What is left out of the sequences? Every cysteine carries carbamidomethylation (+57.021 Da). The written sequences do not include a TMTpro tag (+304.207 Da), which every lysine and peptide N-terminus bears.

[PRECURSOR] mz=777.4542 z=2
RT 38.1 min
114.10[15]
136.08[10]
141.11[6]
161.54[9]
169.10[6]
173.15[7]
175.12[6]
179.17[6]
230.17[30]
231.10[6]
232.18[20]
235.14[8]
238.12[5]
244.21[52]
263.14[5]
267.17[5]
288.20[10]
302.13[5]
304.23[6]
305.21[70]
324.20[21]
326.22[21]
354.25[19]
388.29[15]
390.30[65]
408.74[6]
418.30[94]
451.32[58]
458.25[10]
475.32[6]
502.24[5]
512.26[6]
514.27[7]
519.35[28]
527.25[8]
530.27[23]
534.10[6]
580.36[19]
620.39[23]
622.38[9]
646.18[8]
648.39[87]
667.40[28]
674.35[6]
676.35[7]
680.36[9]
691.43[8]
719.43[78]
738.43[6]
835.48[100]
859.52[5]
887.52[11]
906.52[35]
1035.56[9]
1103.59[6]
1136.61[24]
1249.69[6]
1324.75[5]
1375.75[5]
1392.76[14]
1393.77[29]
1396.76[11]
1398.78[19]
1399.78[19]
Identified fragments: y1 +K 451.32; y2 +E 580.36; y3 +S 667.40; y4 +A 738.43; y5 +P 835.48; y6 +A 906.52; y7 +E 1035.56; y8 +T 1136.61; b1 +I 418.30; b2 +T 519.35; b3 +E 648.39; b4 +A 719.43; b6 +PA 887.52; b8 +SE 1103.59; a1 390.30; a3 620.39; a4 691.43; a6 859.52; internal AP 169.10; internal TE 231.10; internal TEA 302.13; whole tag 305.21
Candidate sequences:
- ITEAPASEK (prob. 0.99)
Mods: only the fixed ones | Elemental formula: C56[13C]14H118N12[15N]4O22 | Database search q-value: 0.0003 | From protein: High mobility group nucleosome-binding domain-containing protein 5 (HMGN5, P82970) | Residues: 87-95 | Observed mass: 1552.894 Da | Stretches of unproven order: none

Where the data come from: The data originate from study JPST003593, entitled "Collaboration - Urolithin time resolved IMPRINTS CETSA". Source organism: Homo sapiens. The sample: strain: HEK293; material: cells; fraction: 8. The proteins had been digested by trypsin. Mass spectrometer: Q Exactive. Fragmentation method: HCD.